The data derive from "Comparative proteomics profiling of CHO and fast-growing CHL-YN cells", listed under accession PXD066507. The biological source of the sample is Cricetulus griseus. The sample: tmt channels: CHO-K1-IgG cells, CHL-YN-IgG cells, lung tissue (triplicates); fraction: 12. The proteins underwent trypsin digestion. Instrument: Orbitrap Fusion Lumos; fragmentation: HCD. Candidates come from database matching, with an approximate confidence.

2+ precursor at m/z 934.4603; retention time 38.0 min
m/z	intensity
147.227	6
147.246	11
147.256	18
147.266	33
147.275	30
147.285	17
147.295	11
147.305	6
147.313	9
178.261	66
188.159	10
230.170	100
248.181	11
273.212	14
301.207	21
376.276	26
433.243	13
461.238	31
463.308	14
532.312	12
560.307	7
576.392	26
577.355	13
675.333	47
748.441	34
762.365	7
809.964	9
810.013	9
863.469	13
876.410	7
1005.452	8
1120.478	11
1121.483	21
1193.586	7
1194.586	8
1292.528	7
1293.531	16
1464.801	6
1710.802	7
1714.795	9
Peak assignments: y1 +K[TMT6plex] = 376.276 | y2 +S = 463.308 | y3 +L = 576.392 | y5 +GD = 748.441 | y6 +N[Deamidated] = 863.469 | y9 +SNE = 1193.586 | b1 +[TMT6plex]-A = 301.207 | b2 +C[Carbamidomethyl] = 461.238 | b3 +V = 560.307 | b4 +D = 675.333 | b5 +S = 762.365 | b6 +N = 876.410 | b7 +E = 1005.452 | b8 +N[Deamidated] = 1120.478 | b10 +GD = 1292.528 | a1 = 273.212 | a2 = 433.243 | a3 = 532.312 | tag ion = 230.170 | y9 13C = 1194.586
Candidate peptides:
* [TMT6plex]-AC[Carbamidomethyl]VDSNEN[Deamidated]GDLSK[TMT6plex]	confident, 99%
Formula: C70[13C]8H128N18[15N]2O30S
Monoisotopic mass: 1866.9035 Da
Bonds covered: 11 of 12
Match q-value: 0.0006
Neutral mass: 1866.906 Da